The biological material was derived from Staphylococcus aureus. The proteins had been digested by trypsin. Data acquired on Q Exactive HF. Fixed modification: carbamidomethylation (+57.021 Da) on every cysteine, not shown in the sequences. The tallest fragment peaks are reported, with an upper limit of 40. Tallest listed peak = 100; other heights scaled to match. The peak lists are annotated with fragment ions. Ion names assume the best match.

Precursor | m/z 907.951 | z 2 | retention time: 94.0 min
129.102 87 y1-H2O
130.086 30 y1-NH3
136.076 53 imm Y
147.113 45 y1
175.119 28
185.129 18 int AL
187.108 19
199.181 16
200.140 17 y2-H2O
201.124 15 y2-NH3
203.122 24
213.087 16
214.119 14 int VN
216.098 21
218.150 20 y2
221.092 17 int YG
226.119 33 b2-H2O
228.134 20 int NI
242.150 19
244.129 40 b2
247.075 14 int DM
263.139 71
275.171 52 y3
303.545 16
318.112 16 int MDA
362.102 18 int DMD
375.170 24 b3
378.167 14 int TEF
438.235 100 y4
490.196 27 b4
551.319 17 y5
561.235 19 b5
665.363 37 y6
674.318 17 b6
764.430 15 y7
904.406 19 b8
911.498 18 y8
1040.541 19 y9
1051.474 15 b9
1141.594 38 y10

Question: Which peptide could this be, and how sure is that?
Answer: KDMDALTEFVNIYGAK
Estimated confidence: 0.99

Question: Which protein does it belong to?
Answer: Aspartate--tRNA ligase (aspS, P67014), residues 339 to 354.

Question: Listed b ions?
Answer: b2, b3, b4, b5, b6, b8 and b9.

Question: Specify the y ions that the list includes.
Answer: y1, y2, y3, y4, y5, y6, y7, y8, y9 and y10.

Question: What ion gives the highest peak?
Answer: The annotation at m/z 438.235 is y4, which stands for the last 4 residues (YGAK), charge 1+.